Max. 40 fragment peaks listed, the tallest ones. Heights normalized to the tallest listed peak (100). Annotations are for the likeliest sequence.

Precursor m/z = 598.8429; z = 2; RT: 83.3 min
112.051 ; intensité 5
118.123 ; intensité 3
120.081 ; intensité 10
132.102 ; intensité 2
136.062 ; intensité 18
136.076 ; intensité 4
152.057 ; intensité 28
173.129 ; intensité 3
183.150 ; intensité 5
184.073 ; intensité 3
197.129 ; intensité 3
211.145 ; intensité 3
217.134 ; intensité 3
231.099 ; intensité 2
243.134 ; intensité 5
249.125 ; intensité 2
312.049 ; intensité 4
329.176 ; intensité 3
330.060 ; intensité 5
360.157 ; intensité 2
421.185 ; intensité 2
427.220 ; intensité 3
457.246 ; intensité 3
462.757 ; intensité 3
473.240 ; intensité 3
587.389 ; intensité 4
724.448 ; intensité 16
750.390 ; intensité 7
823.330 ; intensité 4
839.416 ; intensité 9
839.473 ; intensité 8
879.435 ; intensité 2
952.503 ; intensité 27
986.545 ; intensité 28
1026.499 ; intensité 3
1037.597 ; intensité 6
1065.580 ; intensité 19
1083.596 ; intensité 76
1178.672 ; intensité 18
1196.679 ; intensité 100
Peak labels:
| m/z | ion |
|---|---|
| 120.081 | Imm-F |
| 132.102 | y1 |
| 183.150 | a2 |
| 211.145 | b2 |
| 360.157 | int(PFD) |
| 427.220 | b7++ |
| 473.240 | b4 |
| 587.389 | y5 |
| 724.448 | y6 |
| 839.473 | y7 |
| 952.503 | b8 |
| 986.545 | y8 |
| 1037.597 | a9 |
| 1065.580 | b9 |
| 1083.596 | y9 |
| 1196.679 | precursor |
Leading candidate: LPFDHSRVIL
Match confidence: confident, 99%
Modifications: none
Formula: C56H89N15O14
Calculated mass: 1195.6713 Da
Precursor error: -0.1 ppm
Matched intensity: 69%
Taxon: Homo sapiens
Observed mass: 1195.671 Da
Order taken from the database: S6-R7

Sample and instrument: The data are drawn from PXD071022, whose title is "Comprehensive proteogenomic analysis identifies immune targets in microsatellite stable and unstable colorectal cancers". The material is from Homo sapiens. Experimental condition: material: primary tumor tissue (rectum); clinical group: rectum adenocarcinoma; extract: HLA class I peptides (W6/32 immunoprecipitation). Peptides analyzed as is, no protease digest. Which instrument? Orbitrap Ascend.